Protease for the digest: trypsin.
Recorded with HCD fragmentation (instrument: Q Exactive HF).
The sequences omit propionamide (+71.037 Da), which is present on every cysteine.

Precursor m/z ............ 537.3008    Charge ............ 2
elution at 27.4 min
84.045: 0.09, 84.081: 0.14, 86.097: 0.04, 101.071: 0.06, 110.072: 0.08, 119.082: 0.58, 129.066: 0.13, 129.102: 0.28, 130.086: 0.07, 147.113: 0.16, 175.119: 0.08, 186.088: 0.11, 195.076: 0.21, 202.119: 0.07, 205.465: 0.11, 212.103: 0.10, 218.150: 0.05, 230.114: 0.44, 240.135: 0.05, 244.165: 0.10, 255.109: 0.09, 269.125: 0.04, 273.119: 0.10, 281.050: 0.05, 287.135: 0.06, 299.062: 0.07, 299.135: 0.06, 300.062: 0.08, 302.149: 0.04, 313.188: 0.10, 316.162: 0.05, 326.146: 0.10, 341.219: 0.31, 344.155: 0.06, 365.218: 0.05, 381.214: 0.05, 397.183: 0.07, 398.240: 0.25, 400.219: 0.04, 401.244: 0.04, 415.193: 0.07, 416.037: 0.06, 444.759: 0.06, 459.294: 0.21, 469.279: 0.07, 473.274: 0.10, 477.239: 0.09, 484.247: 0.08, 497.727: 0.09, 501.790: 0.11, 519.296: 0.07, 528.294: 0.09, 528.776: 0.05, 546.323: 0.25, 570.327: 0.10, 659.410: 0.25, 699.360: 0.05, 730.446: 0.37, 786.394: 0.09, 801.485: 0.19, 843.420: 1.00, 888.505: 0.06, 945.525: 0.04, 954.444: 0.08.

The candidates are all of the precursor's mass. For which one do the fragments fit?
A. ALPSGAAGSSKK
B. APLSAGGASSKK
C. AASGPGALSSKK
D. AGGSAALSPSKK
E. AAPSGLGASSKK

Answer D: AGGSAALSPSKK. Matches (b and y ions) = 2 for A, 2 for B, 4 for C, 17 for D and 3 for E.

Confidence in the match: 0.99
Peaks accounted for:
m/z 230.114: internal SAA
m/z 730.446: y7
m/z 129.102: y1-H2O
m/z 546.323: y5
m/z 659.410: y6
m/z 459.294: y4
m/z 801.485: y8
m/z 147.113: y1
m/z 84.081: imm K-NH3
m/z 129.066: b2
m/z 186.088: b3
m/z 501.790: y11++
m/z 473.274: y10++
m/z 212.103: internal SAA-H2O
m/z 326.146: b5-H2O
m/z 273.119: b4
m/z 313.188: internal PSK
m/z 528.294: p-H2O++
m/z 255.109: b4-H2O
m/z 397.183: b6-H2O
m/z 130.086: y1-NH3
m/z 415.193: b6
m/z 888.505: y9
m/z 344.155: b5
m/z 444.759: y9++
m/z 101.071: a2
m/z 287.135: internal GSAA
m/z 316.162: a5
m/z 401.244: y8++
m/z 400.219: internal SPSK
m/z 86.097: imm L/I
m/z 945.525: y10